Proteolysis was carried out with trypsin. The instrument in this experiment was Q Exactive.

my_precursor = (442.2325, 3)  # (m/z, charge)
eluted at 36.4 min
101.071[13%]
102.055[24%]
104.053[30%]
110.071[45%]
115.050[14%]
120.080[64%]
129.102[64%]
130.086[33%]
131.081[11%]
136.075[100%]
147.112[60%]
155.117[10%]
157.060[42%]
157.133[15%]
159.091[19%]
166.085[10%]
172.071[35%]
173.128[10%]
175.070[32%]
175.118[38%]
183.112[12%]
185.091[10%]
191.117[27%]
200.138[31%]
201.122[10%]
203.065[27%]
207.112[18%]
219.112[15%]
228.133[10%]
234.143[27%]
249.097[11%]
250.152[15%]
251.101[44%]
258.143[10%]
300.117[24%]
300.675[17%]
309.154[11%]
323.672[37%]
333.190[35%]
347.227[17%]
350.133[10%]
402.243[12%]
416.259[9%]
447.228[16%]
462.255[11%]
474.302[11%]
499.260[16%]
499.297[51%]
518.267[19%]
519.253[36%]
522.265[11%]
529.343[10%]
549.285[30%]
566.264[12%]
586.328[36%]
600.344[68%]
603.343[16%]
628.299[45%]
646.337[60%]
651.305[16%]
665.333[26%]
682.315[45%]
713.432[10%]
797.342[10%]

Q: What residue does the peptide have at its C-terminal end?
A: Lysine, K.

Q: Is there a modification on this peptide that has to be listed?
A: No, none.

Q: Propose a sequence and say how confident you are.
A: NLNHSLPSDLSK, probability 99%

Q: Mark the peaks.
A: immonium H 110.071, y1-H2O 129.102, y1-NH3 130.086, y1 147.112, a2 200.138, b2 228.133, y2 234.143, PSD internal 300.117, y6²⁺ 323.672, y3 347.227, y4 462.255, y5 549.285, b5 566.264, y6 646.337

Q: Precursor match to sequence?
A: From the calculated m/z, 442.2334, an error of -2.0 ppm follows.

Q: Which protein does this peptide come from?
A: non-specific serine/threonine protein kinase (STK38, A0A671VT25), residues 248 to 259.

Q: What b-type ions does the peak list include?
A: b2 and b5.